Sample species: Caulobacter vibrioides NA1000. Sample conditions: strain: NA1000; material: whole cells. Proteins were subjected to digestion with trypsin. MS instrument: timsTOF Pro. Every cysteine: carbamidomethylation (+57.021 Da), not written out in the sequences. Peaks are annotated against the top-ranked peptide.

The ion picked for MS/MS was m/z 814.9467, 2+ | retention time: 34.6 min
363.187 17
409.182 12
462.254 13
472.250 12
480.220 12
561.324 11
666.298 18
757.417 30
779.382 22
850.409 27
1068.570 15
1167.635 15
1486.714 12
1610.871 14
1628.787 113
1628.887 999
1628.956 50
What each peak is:
363.19: y3
462.25: y4
561.32: y5
472.25: b4
757.42: b7
1068.57: b10
1167.64: b11
1628.89: parent
First choice: SRLDTLAPVDVVSEK (confidence 0.90)
Mods: none | Theoretical neutral mass: 1627.8781 Da | Mass error: +0.5 ppm | Explained intensity: 80% | Bonds covered: 5 of 14 | Organism: Caulobacter vibrioides | Observed mass: 1627.879 Da
Probably mixed in: AAHEAWLPGYMSAPK (2+, m/z 814.90): b4 409.18, b5 480.22, b6 666.30, b7 779.38, y8 850.41, y13 1486.71